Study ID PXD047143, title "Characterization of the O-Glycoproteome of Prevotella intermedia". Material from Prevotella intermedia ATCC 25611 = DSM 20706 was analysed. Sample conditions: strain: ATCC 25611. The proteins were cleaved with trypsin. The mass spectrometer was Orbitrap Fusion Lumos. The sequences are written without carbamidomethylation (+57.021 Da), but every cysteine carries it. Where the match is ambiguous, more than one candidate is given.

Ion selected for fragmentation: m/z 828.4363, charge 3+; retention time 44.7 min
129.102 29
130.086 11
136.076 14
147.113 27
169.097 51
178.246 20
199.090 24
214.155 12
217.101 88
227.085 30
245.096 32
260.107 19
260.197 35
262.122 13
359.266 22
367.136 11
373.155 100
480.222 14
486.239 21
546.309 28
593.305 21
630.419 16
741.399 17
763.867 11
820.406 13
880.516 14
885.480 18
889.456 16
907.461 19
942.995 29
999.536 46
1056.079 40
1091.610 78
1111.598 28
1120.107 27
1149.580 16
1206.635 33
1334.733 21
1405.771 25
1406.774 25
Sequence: [+42.0106]-AMQIIDNHLAKDPNSYSALVLK (confidence 75%)
Neutral mass: 2482.287 Da
Ions assigned: y1-H2O at 129.102, y1-NH3 at 130.086, immonium Y at 136.076, y1 at 147.113, a2 at 217.101, b2-H2O at 227.085, b2 at 245.096, int(MQ) at 260.107, y2 at 260.197, y3 at 359.266, int(DNH) at 367.136, b3 at 373.155, int(IDNH) at 480.222, b4 at 486.239, y10^2+ at 546.309, y6 at 630.419, y8 at 880.516, y16^2+ at 885.480, y17^2+ at 942.995, y18^2+ at 999.536, y19^2+ at 1056.079, y10 at 1091.610, y20-NH3^2+ at 1111.598, y20^2+ at 1120.107, b10 at 1149.580, y11 at 1206.635, y12 at 1334.733, y13 at 1405.771, y13 isotope at 1406.774